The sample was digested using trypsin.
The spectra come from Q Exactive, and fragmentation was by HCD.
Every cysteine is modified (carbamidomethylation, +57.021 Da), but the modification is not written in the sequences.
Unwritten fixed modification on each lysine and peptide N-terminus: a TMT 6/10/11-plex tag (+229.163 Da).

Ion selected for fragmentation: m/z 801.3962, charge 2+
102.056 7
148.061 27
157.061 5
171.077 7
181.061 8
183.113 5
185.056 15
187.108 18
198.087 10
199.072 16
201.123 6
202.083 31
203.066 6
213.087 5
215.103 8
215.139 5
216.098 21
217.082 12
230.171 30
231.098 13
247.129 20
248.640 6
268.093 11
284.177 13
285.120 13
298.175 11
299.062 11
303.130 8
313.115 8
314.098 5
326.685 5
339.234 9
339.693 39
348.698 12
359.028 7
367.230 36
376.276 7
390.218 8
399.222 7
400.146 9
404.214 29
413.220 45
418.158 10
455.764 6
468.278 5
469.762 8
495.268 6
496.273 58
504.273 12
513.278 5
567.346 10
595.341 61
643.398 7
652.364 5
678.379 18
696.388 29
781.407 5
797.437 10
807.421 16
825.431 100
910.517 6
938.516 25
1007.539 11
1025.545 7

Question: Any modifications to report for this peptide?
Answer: No reportable modification.

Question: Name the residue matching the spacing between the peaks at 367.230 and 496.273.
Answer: Difference 129.043, in line with glutamate (E) (residue mass 129.043).

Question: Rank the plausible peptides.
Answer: HEVTEISNTDVE (confidence 99%)

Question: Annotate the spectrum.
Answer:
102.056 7 immonium E
148.061 27 y1
157.061 5 ?
171.077 7 ?
181.061 8 ?
183.113 5 int(VT-18)
185.056 15 ?
187.108 18 int(DV-28)
198.087 10 int(NT-18)
199.072 16 int(TD-18)
201.123 6 int(VT)
202.083 31 int(SN)
203.066 6 ?
213.087 5 int(TE-18)
215.103 8 int(DV)
215.139 5 ?
216.098 21 int(NT)
217.082 12 int(TD)
230.171 30 tag ion
231.098 13 int(TE)
247.129 20 y2
248.640 6 ?
268.093 11 ?
284.177 13 ?
285.120 13 int(SNT-18)
298.175 11 ?
299.062 11 ?
303.130 8 int(SNT)
313.115 8 ?
314.098 5 ?
326.685 5 ?
339.234 9 a1
339.693 39 ?
348.698 12 ?
359.028 7 ?
367.230 36 b1
376.276 7 ?
390.218 8 ?
399.222 7 ?
400.146 9 ?
404.214 29 ?
413.220 45 ?
418.158 10 int(SNTD)
455.764 6 ?
468.278 5 a2
469.762 8 b6^2+
495.268 6 ?
496.273 58 b2
504.273 12 b7-18^2+
513.278 5 b7^2+
567.346 10 a3
595.341 61 b3
643.398 7 ?
652.364 5 ?
678.379 18 b4-18
696.388 29 b4
781.407 5 ?
797.437 10 a5
807.421 16 b5-18
825.431 100 b5
910.517 6 a6
938.516 25 b6
1007.539 11 b7-18
1025.545 7 b7

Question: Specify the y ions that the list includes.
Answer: y1 and y2.

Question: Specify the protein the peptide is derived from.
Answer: AHNAK nucleoprotein (Ahnak, E9Q616), residues 188 to 199.

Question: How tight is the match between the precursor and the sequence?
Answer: The theoretical value, m/z 801.3964, yields a relative error of -0.3 ppm.